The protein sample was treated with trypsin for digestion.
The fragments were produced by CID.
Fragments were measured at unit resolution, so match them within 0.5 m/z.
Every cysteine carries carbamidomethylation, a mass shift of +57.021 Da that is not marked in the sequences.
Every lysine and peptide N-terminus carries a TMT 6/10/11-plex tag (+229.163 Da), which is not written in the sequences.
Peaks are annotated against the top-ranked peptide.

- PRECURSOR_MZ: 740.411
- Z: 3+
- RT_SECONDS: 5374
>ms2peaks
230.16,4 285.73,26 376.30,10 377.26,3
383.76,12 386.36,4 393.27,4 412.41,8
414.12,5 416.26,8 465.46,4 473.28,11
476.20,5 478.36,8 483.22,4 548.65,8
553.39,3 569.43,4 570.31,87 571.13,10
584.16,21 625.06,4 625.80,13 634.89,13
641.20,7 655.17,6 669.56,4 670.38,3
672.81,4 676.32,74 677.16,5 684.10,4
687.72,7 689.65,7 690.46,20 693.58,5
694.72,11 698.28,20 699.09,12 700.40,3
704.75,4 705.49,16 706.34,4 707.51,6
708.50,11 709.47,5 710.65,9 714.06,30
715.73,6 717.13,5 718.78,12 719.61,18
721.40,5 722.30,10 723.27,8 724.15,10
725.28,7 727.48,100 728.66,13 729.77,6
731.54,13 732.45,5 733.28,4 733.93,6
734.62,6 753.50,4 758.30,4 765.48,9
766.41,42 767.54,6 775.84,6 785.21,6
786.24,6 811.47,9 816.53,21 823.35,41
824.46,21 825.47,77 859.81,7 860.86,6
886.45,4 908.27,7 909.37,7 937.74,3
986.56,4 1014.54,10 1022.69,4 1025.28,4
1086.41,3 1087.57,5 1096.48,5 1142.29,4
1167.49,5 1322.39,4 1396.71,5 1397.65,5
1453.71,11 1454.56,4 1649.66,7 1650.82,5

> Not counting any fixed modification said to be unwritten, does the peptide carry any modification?
Nope.

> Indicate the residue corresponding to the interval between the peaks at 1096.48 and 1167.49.
Spacing 71.01 -> alanine (A), residue mass 71.04.

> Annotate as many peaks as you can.
727.48	b12^2
570.31	y3
825.47	b14^2
766.41	y5
823.35	y6
285.73	y3^2
824.46	y6 isotope
816.53	b14-18^2
584.16	b9^2
634.89	b10^2
625.80	b10-18^2
718.78	b12-18^2 or b12-17^2
383.76	y5^2
1453.71	b12
473.28	y2
571.13	y3 isotope
376.30	y1
811.47	a6
416.26	b2
641.20	b4
1649.66	b14
767.54	y5 isotope
775.84	b13^2
1396.71	b11
1096.48	b8
1167.49	b9
1397.65	b11 isotope
1650.82	b14 isotope
1454.56	b12 isotope
669.56	y4
377.26	y1 isotope

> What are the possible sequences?
DAPQTPWAATQGPVPPK (prob. 99%)